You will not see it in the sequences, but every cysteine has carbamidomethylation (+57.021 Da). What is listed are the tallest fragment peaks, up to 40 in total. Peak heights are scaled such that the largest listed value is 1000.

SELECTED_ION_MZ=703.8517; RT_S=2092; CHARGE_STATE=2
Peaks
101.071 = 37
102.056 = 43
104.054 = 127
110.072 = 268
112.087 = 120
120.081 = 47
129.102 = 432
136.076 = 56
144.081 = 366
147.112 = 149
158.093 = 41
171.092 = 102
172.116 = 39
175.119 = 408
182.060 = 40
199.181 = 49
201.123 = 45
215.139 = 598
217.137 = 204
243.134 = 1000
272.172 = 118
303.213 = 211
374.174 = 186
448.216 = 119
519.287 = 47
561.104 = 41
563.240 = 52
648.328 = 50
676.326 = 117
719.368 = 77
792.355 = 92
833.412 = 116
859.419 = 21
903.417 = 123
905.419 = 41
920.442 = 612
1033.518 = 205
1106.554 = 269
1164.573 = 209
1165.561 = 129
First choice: IEMISNAETDRK
Conf.: very strong
Modifications: none; Bonds covered: 9 of 11; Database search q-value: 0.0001; Observed mass: 1405.689 Da
Annotation:
b2	243.134
y8	920.442
a2	215.139
y1-H2O	129.102
y2	303.213
y10	1164.573
y9	1033.518
b3	374.174
y1	147.112
imm(M)	104.054
y8-NH3	903.417
imm(R-NH3)	112.087
y7	833.412
y6	719.368
y5	648.328
y4	519.287
internal IS	201.123
imm(E)	102.056

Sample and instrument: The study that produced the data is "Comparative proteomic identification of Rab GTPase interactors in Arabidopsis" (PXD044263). Source organism: Arabidopsis thaliana. Recorded for this sample: strain: Col-0; material: roots; treatment: naphthyl acetic acid; dose: 5 µM; time: 3 days after treatment (17 days growth); medium: 0.3x Murashige and Skoog, 1% sucrose, liquid; extract: anti-GFP co-immunoprecipitation of crosslinked microsomes. The proteins had been digested by trypsin. The instrument was Q Exactive.